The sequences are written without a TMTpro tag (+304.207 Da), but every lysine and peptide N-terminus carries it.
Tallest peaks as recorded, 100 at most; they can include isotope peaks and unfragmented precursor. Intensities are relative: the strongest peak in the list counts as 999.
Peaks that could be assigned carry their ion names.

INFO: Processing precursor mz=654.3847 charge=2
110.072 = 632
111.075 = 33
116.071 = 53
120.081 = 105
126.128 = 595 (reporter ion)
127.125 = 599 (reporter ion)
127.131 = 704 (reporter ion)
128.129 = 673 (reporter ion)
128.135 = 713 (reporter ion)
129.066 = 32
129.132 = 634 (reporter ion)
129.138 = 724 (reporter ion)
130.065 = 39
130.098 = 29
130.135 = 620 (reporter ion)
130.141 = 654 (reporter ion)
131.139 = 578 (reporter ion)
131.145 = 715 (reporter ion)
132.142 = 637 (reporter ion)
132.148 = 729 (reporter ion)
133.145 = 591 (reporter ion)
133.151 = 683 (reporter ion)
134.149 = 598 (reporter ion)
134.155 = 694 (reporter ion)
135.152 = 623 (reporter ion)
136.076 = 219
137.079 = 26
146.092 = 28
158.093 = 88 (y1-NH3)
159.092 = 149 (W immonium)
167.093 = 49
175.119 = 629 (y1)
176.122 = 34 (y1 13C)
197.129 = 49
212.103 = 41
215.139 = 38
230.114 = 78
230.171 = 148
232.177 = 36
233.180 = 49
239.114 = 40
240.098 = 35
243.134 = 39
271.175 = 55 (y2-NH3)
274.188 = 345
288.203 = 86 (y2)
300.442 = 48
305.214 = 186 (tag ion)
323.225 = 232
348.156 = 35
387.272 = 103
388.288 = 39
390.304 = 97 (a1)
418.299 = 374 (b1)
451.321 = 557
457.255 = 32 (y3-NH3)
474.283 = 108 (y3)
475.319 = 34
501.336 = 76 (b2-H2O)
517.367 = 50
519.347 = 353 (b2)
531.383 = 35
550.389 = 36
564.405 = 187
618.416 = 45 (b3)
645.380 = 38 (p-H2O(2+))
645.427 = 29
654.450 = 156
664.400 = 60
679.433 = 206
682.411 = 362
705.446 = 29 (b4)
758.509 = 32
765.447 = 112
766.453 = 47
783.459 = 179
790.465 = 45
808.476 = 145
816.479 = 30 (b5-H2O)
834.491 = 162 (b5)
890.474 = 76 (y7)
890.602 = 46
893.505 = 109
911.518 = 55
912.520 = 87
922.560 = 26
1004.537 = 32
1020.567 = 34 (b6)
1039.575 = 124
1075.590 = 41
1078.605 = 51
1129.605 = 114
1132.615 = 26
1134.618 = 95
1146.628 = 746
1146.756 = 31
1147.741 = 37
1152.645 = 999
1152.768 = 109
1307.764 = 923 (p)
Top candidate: LTVSEWLR (0.99)
Calculated monoisotopic mass: 1306.7570 Da | Intensity explained: 67% | Bonds covered: 7 of 7 | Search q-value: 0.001 | Order not shown by the fragments: none

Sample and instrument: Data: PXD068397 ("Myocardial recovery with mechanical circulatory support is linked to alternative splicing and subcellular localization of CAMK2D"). The sample material stems from Homo sapiens. Proteins were subjected to digestion with trypsin. The mass spectrometer was Q Exactive HF-X. Fragment peaks have been charge-reduced to 1+ wherever their charge could be determined.